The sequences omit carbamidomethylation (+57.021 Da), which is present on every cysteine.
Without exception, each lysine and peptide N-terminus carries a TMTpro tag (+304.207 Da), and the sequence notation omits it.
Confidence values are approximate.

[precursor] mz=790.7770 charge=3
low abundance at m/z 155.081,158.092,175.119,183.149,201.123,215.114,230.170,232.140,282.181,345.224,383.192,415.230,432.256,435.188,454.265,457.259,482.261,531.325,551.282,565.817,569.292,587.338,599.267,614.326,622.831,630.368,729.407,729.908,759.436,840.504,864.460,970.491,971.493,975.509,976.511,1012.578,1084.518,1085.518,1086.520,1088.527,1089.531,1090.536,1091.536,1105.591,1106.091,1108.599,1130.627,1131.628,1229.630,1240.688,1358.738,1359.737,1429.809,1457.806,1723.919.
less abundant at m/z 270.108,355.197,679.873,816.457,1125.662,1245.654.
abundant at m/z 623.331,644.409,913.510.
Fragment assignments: 155.081: PG internal | 158.092: y1-NH3+ | 175.119: y1+ | 201.123: SI internal | 215.114: y2-NH3+ | 232.140: y2+ | 270.108: PGD internal | 282.181: PIA internal | 345.224: y3+ | 383.192: PGDI internal | 415.230: y4-NH3+ | 432.256: y4+ | 457.259: y9++ | 482.261: PGDIV internal | 531.325: y5+ | 565.817: b7++ | 569.292: PGDIVS internal | 599.267: PIASDD internal | 614.326: b8-H2O++ | 623.331: b8++ | 630.368: b2-NH3+ | 644.409: y6+ | 679.873: b9++ | 729.407: b10++ | 729.908: b10++ M+1 | 759.436: y7+ | 816.457: y8+ | 840.504: b4-NH3+ | 913.510: y9+ | 1012.578: y10+ | 1125.662: y11+ | 1130.627: b7+ | 1131.628: b7+ M+1 | 1240.688: y12+ | 1245.654: b8+ | 1358.738: b9+ | 1359.737: b9+ M+1 | 1429.809: a10+ | 1457.806: b10+ | 1723.919: y17+
Matches:
1. WRPIASDDIVPGDIVSIGR, 99%
Explained intensity: 81%; Backbone bonds with an ion: 13 of 18; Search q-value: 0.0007; Protein: Endoplasmic reticulum transmembrane helix translocase (Atp13a1, A6KAB6); Protein positions: 303-321; Organism: Rattus norvegicus; Neutral mass: 2369.309 Da

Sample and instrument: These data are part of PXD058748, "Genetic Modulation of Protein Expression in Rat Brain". Organism of origin: Rattus norvegicus. Sample conditions: material: whole brain. Digestion protease: trypsin. Run on Orbitrap Fusion, fragmented with HCD.